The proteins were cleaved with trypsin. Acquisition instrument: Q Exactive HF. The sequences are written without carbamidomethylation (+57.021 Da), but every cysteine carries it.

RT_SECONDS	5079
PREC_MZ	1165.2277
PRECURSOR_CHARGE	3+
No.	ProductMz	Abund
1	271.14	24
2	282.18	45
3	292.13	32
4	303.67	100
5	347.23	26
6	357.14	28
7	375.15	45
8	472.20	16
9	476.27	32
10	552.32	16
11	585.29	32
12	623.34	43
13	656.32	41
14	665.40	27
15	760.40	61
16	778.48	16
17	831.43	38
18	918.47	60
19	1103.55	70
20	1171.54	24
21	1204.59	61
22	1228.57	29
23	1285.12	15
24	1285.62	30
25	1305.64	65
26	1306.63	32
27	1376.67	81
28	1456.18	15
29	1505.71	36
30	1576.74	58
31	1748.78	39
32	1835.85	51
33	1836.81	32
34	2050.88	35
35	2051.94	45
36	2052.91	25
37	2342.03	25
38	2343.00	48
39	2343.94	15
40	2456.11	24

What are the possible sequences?
TASDPIANGVIIYQSQSGDAEATTGQSAHFELSK, confident

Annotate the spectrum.
347.23 -> y3 | 476.27 -> y4 | 623.34 -> y5 | 760.40 -> y6 | 831.43 -> y7 | 918.47 -> y8 | 1103.55 -> y10 | 1204.59 -> y11 | 1305.64 -> y12 | 1376.67 -> y13 | 1505.71 -> y14 | 1576.74 -> y15 | 1748.78 -> y17 | 1835.85 -> y18 | 2342.03 -> y22 | 1171.54 -> y22 2+ | 375.15 -> b4 | 472.20 -> b5 | 585.29 -> b6 | 656.32 -> b7 | 357.14 -> b4-H2O | 271.14 -> int(NGV) | 282.18 -> int(PIA) | 292.13 -> int(YQ) | 552.32 -> int(PIANGV)

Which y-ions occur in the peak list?
y3, y4, y5, y6, y7, y8, y10, y11, y12, y13, y14, y15, y17, y18 and y22.